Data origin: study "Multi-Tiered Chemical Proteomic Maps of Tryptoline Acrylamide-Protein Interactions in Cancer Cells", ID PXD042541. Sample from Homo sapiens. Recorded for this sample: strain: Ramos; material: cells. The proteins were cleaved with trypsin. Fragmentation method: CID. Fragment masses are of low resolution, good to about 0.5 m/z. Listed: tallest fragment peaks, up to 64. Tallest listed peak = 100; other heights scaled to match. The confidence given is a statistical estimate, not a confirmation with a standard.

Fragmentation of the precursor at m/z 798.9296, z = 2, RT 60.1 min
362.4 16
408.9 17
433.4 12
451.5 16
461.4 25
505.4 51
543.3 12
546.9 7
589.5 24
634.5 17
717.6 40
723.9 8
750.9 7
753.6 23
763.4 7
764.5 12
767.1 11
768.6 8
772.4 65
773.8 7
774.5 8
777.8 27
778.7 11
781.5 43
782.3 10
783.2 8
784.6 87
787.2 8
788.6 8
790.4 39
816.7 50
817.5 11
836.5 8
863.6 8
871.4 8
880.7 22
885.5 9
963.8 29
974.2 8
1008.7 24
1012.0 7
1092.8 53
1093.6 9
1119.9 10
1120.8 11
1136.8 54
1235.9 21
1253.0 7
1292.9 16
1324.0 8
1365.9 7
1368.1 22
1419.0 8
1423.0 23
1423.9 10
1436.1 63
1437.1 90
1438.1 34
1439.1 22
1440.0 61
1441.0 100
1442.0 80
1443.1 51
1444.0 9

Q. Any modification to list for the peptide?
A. Yes. To report: a TMTpro tag on the N-terminus and carbamidomethylation on C8.

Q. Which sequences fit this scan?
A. [+304.2071]-GVQQVFEC[+57.0215]AVR
Conf.: very high, 99%

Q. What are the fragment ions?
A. 362.4 (b1) | 433.4 (a2) | 461.4 (b2) | 505.4 (y4) | 589.5 (b3) | 634.5 (y5) | 717.6 (b4) | 764.5 (y6-NH3) | 781.5 (y6) | 816.7 (b5) | 863.6 (y7-NH3) | 880.7 (y7) | 963.8 (b6) | 1008.7 (y8) | 1092.8 (b7) | 1136.8 (y9) | 1235.9 (y10) | 1253.0 (b8) | 1324.0 (b9) | 1423.0 (b10) | 1423.9 (b10 M+1)

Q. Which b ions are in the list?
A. b1, b2, b3, b4, b5, b6, b7, b8, b9 and b10.

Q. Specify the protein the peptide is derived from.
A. Rho-related GTP-binding protein RhoH (RHOH, Q15669), residues 158 to 168.

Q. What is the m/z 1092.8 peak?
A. The peak at m/z 1092.8 is assigned to b7, which represents the first 7 residues (GVQQVFE), charge 1+.